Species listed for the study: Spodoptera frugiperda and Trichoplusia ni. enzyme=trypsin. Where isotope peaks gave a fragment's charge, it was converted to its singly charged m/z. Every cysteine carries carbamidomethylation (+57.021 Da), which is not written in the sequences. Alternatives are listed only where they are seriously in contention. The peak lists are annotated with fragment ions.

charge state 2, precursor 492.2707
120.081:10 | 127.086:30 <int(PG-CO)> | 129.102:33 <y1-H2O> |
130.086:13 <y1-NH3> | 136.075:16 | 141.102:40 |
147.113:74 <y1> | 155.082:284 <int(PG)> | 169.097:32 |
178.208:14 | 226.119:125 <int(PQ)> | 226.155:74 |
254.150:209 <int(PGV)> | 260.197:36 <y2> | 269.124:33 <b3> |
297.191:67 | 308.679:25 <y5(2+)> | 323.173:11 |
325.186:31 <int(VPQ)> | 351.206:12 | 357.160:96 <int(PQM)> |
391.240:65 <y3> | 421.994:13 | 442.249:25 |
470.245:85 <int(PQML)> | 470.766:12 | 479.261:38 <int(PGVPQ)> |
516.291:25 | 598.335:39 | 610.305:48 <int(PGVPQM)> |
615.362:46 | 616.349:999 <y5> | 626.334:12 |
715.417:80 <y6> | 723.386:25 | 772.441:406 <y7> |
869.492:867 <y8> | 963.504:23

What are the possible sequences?
(+43.01)-APGVPQMLK
Assignment confidence: 85%
Other candidates: another sequence or form (15%)